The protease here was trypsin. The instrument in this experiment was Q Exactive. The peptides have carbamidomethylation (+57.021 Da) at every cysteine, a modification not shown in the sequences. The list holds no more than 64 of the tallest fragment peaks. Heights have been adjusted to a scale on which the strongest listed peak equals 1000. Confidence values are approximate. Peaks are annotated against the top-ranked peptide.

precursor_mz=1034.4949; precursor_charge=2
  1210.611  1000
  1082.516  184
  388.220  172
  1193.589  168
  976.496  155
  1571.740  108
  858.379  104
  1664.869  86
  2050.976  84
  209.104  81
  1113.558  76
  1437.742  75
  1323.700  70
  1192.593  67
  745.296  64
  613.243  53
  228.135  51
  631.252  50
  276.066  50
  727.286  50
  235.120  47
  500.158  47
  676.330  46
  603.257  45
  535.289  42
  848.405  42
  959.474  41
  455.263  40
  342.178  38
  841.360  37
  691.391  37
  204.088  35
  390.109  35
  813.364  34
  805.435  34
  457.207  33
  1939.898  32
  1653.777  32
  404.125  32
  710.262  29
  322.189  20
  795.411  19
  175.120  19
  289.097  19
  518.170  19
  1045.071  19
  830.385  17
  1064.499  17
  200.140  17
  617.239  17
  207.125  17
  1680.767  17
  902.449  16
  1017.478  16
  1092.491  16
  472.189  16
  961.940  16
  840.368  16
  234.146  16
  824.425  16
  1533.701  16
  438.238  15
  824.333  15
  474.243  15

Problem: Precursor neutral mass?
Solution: 2066.975 Da = 2 × (m/z − 1.00728).

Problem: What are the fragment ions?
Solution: 234.146 -> y2 +SK; 388.220 -> y4 +PG; 535.289 -> y5 +F; 691.391 -> y6 +R; 805.435 -> y7 +N; 976.496 -> y9 +GN; 1113.558 -> y10 +H; 1210.611 -> y11 +P; 1323.700 -> y12 +I; 1437.742 -> y13 +N; 1664.869 -> y16 +GGL; 289.097 -> b3 +GAC; 404.125 -> b4 +D; 518.170 -> b6 +GG; 631.252 -> b7 +L; 745.296 -> b8 +N; 858.379 -> b9 +I; 1092.491 -> b11 +PH; 1533.701 -> b15; 1680.767 -> b16 +F; 902.449 -> y8-NH3; 959.474 -> y9-NH3; 1192.593 -> y11-H2O; 1193.589 -> y11-NH3; 824.425 -> y16-NH3++; 500.158 -> b6-H2O; 613.243 -> b7-H2O; 727.286 -> b8-H2O; 840.368 -> b9-H2O; 841.360 -> b9-NH3; 603.257 -> a7; 830.385 -> a9; 1064.499 -> a11; 200.140 -> internal LN-CO; 207.125 -> internal PH-CO; 228.135 -> internal LN; 235.120 -> internal PH; 276.066 -> internal CD; 342.178 -> internal GGLN; 390.109 -> internal CDGG; 676.330 -> internal PHGNNR

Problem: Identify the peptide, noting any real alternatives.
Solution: GACDGGLNIPHGNNRFPGSK
Conf.: almost certain, 99%

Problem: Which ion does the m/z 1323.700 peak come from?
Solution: m/z 1323.700 is labelled y12, which refers to the last 12 residues (IPHGNNRFPGSK), charge 1+.

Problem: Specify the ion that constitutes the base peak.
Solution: Assignment for m/z 1210.611: y11, i.e. the last 11 residues (PHGNNRFPGSK), charge 1+.